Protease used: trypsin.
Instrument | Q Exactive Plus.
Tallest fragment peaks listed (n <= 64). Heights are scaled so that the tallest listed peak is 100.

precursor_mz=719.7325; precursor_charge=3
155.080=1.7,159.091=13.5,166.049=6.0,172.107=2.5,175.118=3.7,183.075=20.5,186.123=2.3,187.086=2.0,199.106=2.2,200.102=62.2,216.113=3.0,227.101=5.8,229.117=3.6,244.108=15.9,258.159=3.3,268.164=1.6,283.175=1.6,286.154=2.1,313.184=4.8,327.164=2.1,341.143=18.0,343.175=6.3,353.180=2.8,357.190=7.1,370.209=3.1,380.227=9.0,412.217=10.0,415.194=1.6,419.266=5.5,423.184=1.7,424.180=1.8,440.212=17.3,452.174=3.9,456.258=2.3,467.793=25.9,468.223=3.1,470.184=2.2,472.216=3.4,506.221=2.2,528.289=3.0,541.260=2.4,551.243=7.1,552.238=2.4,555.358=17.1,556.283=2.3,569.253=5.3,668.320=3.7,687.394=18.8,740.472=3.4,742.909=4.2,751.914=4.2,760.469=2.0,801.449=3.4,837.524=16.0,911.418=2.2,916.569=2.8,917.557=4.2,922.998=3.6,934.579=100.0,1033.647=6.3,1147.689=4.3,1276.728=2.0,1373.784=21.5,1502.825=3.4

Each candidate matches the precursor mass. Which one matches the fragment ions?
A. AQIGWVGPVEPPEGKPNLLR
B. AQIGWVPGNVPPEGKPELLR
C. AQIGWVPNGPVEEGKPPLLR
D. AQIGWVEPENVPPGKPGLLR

Option D.

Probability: 0.99
Peak identities:
  155.080 int PG
  159.091 imm W
  172.107 a2
  175.118 y1
  183.075 b2-17
  186.123 int GK
  199.106 int EP-28
  200.102 b2
  216.113 int GW-28
  227.101 int EP
  229.117 int VE
  244.108 int GW
  258.159 int WV-28
  268.164 int PGL
  283.175 int PGK
  286.154 int WV
  313.184 b3
  341.143 int PEN
  343.175 int GWV
  353.180 b4-17
  357.190 int IGW
  370.209 b4
  380.227 int PPGK
  415.194 int WVE
  419.266 y8^2
  440.212 int PENV
  456.258 int IGWV
  467.793 y9^2
  470.184 int EPEN
  472.216 int GWVE
  528.289 a5
  555.358 y5
  556.283 b5
  687.394 y13^2
  740.472 y7
  742.909 y14-18^2
  751.914 y14^2
  801.449 y15^2
  837.524 y8
  917.557 y9-17
  922.998 y17^2
  934.579 y9
  1033.647 y10
  1147.689 y11
  1276.728 y12
  1373.784 y13
  1502.825 y14